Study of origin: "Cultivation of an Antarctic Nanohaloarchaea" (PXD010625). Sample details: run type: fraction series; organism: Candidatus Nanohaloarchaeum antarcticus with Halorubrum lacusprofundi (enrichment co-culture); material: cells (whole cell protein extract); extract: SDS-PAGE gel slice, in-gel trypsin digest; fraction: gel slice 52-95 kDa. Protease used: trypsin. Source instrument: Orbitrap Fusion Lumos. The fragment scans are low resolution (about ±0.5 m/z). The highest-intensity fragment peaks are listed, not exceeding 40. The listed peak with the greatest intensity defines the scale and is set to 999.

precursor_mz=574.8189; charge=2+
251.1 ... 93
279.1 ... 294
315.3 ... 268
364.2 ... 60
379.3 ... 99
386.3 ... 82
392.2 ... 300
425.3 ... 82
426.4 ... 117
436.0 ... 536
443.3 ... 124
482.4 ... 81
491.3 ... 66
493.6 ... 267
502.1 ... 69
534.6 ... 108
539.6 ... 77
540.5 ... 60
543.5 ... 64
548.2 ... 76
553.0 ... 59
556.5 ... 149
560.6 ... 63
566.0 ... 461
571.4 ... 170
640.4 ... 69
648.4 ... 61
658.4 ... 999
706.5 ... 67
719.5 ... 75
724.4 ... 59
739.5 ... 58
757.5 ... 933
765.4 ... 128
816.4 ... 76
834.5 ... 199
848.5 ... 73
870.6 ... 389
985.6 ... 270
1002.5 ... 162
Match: YDIVSKQPAK (prob. 0.99)
Modified residues: none
Chemical formula: C52H85N13O16
Calculated mass: 1147.6237 Da
Precursor mass error: -0.4 ppm
Intensity explained: 83%
Bond coverage: 8 of 9
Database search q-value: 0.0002
Precursor neutral mass: 1147.623 Da
Residues whose order the peaks leave open: P8-A9
Fragment matches: 315.3 [y3]; 443.3 [y4]; 571.4 [y5]; 658.4 [y6]; 757.5 [y7]; 379.3 [y7^2+]; 870.6 [y8]; 436.0 [y8^2+]; 985.6 [y9]; 493.6 [y9^2+]; 279.1 [b2]; 392.2 [b3]; 491.3 [b4]; 706.5 [b6]; 834.5 [b7]; 1002.5 [b9]; 425.3 [y4-H2O]; 426.4 [y4-NH3]; 640.4 [y6-H2O]; 739.5 [y7-H2O]; 816.4 [b7-H2O]; 251.1 [a2]; 364.2 [a3]; 566.0 [p-H2O^2+]